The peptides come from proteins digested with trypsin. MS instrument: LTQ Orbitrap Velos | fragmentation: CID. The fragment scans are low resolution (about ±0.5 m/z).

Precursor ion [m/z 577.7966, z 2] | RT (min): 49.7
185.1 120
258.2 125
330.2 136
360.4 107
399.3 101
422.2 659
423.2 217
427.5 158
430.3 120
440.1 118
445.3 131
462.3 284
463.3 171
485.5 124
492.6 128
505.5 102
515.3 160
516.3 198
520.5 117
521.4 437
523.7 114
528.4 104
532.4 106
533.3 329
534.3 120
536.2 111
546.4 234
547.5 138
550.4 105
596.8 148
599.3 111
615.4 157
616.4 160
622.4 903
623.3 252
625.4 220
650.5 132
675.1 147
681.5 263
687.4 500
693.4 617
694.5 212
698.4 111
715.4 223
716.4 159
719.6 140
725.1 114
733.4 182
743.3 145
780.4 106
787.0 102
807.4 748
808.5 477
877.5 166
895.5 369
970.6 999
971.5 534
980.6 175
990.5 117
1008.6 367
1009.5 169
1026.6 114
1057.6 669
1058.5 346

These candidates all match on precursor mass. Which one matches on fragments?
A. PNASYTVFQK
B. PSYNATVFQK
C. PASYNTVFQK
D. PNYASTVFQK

B, namely PSYNATVFQK. Looking at matched b and y ions, we get 7 for A, 13 for B, 7 for C and 8 for D.

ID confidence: 0.99
Fragment annotation:
y3	422.2
y4	521.4
y5	622.4
y6	693.4
y7	807.4
y8	970.6
y9	1057.6
b2	185.1
b4	462.3
b5	533.3
b7	733.4
b9	1008.6
b3-H2O	330.2
b4-NH3	445.3
b5-H2O	515.3
b5-NH3	516.3
b6-H2O	616.4
b7-H2O	715.4
b9-H2O	990.5
a9	980.6
y3 iso1	423.2
b5 iso1	534.3
y5 iso1	623.3
y6 iso1	694.5
y7 iso1	808.5
y8 iso1	971.5
b9 iso1	1009.5
y9 iso1	1058.5